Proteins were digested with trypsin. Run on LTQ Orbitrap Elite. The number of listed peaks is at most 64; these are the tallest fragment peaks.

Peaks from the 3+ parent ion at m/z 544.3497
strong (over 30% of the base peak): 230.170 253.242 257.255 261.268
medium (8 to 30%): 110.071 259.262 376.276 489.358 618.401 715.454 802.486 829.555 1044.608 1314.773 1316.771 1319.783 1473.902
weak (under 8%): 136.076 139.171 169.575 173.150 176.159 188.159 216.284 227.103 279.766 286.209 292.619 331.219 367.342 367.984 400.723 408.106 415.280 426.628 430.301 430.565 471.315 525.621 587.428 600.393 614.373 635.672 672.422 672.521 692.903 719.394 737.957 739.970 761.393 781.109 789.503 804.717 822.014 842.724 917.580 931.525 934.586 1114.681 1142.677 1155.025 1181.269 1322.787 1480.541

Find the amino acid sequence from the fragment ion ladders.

The precursor is at m/z 544.3497, its charge is 3+, and its neutral mass is 1630.027 Da.

y ladder as read from the C-terminus, with water plus a proton (19.018) as the base:
y1 376.276: +357.258 = K(+229.16)
y2 489.358: +113.082 = L/I
y3 618.401: +129.043 = E
y4 715.454: +97.053 = P
y5 802.486: +87.032 = S
y6 931.525: +129.039 = E
y7 1044.608: +113.083 = L/I
How far from the last y ion to MH+? 586.43 = K(+229.16) with the terminal +229.16

b ladder from the N-terminus, baseline proton = 1.007:
b1 587.428: +586.421 = K(+229.16) with the terminal +229.16
b3 829.555: +242.127 = a gap that may be E + L/I (this step gives no order)
b(n) 1142.677: +313.122 = an unread stretch
From the last b ion to the whole peptide (MH+ - H2O): 470.35 = a gap that may be K(+229.16) + L/I (this step gives no order)

Record: peptide (+229.16)-K(+229.16)IESPELK(+229.16), matched; mass 1630.027 Da, calculated. Caveat: nothing in these steps tells L from I.

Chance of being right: 99%
Marked peaks: tag ion 230.170, y1 376.276, b3^2 415.280, y2 489.358, b1 587.428, y3-H2O 600.393, y3 618.401, a2 672.521, y4 715.454, y5 802.486, b3 829.555, y6 931.525, y7 1044.608, a6 1114.681, b6 1142.677